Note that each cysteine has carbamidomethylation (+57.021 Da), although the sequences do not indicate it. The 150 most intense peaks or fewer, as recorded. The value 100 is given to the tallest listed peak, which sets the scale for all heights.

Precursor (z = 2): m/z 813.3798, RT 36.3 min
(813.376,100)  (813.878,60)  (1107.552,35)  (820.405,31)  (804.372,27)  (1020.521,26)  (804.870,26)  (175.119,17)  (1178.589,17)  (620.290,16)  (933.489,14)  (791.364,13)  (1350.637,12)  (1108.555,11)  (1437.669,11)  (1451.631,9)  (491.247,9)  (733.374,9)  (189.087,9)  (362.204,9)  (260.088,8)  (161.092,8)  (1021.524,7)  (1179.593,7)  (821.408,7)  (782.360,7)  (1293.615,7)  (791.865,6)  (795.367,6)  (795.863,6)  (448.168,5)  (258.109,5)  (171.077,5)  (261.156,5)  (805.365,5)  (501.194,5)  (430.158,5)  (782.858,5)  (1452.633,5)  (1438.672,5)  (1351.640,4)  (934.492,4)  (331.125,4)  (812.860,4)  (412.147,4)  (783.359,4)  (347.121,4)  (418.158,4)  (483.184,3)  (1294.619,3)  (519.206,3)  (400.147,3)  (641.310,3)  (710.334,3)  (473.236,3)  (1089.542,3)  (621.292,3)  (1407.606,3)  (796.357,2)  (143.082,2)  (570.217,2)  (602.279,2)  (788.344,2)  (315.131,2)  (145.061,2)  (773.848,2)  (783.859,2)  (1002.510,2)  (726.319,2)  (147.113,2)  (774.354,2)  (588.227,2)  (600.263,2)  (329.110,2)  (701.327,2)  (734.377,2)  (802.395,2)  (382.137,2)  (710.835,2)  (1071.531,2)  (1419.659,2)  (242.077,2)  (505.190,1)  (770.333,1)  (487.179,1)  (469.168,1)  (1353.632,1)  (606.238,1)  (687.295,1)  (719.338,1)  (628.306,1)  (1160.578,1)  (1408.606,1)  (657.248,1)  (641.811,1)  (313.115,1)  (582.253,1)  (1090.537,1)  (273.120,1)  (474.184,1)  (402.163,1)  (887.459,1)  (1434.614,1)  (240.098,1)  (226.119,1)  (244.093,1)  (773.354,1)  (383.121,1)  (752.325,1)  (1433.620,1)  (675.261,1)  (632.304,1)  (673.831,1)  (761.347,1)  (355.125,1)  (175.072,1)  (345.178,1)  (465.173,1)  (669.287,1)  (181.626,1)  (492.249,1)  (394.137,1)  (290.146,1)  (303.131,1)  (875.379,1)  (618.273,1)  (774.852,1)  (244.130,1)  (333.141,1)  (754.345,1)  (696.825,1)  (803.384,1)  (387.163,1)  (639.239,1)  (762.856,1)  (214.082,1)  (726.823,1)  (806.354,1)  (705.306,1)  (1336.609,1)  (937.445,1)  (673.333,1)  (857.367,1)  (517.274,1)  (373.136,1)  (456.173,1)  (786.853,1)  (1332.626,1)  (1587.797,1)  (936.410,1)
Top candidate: TSSGDASSLSIEETNK - 99%
Modified residues: none
Formula: C64H108N18O31
Calculated monoisotopic mass: 1624.7428 Da
Share of listed intensity explained: 76%
Cleavages seen: 15 of 15
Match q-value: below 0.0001
Neutral mass: 1624.745 Da
Stretches of unproven order: none
Assigned peaks: 147.113 y1, 261.156 y2, 362.204 y3, 491.247 y4, 620.290 y5, 733.374 y6, 820.405 y7, 933.489 y8, 1020.521 y9, 1107.552 y10, 1178.589 y11, 1293.615 y12, 1350.637 y13, 1437.669 y14, 719.338 y14++, 762.856 y15++, 189.087 b2, 333.141 b4, 448.168 b5, 519.206 b6, 606.238 b7, 806.354 b9, 244.130 y2-NH3, 345.178 y3-NH3, 473.236 y4-H2O, 602.279 y5-H2O, 802.395 y7-H2O, 803.384 y7-NH3, 1002.510 y9-H2O, 1089.542 y10-H2O, 1160.578 y11-H2O, 1332.626 y13-H2O, 1419.659 y14-H2O, 710.334 y14-H2O++, 754.345 y15-NH3++, 171.077 b2-H2O, 258.109 b3-H2O, 315.131 b4-H2O, 430.158 b5-H2O, 501.194 b6-H2O, 588.227 b7-H2O, 675.261 b8-H2O, 788.344 b9-H2O, 875.379 b10-H2O, 161.092 a2, 804.372 parent-H2O++, 813.376 parent++, 145.061 internal-SG, 175.072 internal-SS, 242.077 internal-SGD-H2O, 244.093 internal-GDA, 260.088 internal-SGD, 331.125 internal-SGDA, 347.121 internal-SSGD, 474.184 internal-EETN, 492.249 y4 isotope, 621.292 y5 isotope, 710.835 y14-H2O++ isotope, 734.377 y6 isotope, 804.870 parent-H2O++ isotope, 805.365 parent-H2O++ 2nd isotope, 813.878 parent++ isotope, 821.408 y7 isotope, 934.492 y8 isotope, 1021.524 y9 isotope, 1090.537 y10-H2O isotope, 1108.555 y10 isotope, 1179.593 y11 isotope, 1294.619 y12 isotope, 1351.640 y13 isotope, 1438.672 y14 isotope

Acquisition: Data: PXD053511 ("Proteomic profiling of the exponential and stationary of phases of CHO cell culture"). This one is from Cricetulus griseus. Experimental condition: strain: CHO-K1GS (non-antibody producing); material: cell pellet; medium: CD FortiCHO with 4 mM L-glutamine; treatment: cycloheximide before harvest; dose: 100 µg/ml for 5 min; time: 96 h (exponential phase). The peptides result from digestion with trypsin. Spectra were acquired by HCD fragmentation; the instrument was Orbitrap Eclipse.